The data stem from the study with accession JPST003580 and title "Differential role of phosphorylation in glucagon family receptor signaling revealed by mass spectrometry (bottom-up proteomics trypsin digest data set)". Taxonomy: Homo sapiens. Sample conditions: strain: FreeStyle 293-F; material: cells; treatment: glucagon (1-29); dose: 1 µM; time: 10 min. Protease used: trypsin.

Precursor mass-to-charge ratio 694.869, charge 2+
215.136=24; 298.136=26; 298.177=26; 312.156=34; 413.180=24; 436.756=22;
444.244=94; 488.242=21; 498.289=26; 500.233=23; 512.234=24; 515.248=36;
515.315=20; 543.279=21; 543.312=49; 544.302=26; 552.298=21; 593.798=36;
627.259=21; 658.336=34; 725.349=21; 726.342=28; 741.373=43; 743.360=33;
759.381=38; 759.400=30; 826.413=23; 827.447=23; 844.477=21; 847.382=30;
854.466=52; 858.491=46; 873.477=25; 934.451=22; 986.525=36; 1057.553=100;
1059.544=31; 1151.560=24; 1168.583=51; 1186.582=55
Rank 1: TTLQVDTLNAELA (prob. 99%)
Calculated mass: 1387.7195 Da
Explained intensity: 48%
Bond coverage: 7 of 12
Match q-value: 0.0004
Protein: Myosin-10 (MYH10, P35580)
Residues: 1762-1774
Order not fixed by the main ion series: T1-Q4, L8-N9, L12-A13
Ion assignments: 444.24 b4 | 543.31 b5 | 658.34 b6 | 759.38 b7 | 986.53 b9 | 1057.55 b10 | 1186.58 b11 | 500.23 y5-NH3 | 298.18 b3-H2O | 741.37 b7-H2O | 854.47 b8-H2O | 1168.58 b11-H2O | 515.32 a5 | 215.14 internal TL